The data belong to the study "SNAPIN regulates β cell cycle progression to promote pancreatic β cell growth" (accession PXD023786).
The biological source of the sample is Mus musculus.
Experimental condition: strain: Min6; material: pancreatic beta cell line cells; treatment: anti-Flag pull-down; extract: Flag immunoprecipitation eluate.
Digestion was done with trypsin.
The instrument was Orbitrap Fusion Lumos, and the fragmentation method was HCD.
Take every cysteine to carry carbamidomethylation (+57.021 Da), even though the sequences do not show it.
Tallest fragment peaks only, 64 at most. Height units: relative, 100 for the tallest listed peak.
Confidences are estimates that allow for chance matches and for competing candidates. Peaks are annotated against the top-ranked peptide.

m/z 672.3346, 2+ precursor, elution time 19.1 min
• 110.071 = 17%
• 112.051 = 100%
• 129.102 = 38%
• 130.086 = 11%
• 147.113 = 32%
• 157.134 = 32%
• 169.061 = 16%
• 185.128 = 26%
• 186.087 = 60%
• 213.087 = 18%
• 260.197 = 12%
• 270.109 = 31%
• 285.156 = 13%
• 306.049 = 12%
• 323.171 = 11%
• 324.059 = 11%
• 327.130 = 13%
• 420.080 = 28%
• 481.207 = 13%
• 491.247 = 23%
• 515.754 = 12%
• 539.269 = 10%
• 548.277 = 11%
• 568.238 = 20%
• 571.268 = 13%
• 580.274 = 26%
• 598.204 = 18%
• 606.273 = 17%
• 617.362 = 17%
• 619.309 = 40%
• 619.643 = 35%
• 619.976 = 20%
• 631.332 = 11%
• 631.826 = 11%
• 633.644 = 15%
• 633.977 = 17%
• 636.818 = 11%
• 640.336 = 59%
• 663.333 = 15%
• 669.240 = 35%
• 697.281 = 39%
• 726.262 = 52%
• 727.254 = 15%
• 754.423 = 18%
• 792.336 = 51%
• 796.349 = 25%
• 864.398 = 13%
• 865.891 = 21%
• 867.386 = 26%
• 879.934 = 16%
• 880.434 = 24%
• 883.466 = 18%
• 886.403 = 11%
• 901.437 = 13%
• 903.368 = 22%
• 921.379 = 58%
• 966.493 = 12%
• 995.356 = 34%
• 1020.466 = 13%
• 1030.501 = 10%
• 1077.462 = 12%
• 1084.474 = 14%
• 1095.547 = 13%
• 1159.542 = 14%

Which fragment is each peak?
ion	m/z
imm(H)	110.071
y1-H2O	129.102
y1-NH3	130.086
y1	147.113
a2	157.134
b2	185.128
y2	260.197
y8(2+)	515.754
y9-CH4SO(2+)	548.277
y9-H2O(2+)	571.268
y9(2+)	580.274
y5	617.362
y10(2+)	636.818
precursor-CH4SO(2+)	640.336
precursor-H2O(2+)	663.333
y6	754.423
y7	883.466
y8	1030.501
b9	1084.474
y9-CH4SO	1095.547
y9	1159.542

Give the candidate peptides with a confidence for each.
{"ALEM(+15.99)EHTQQLK": 0.99}
Likely also present: GQVPGHASQGTQAVESSCSK [z=3] - b2 186.087, b3 285.156, y4 481.207, y5 568.238, y6 697.281, y7 796.349, y8 867.386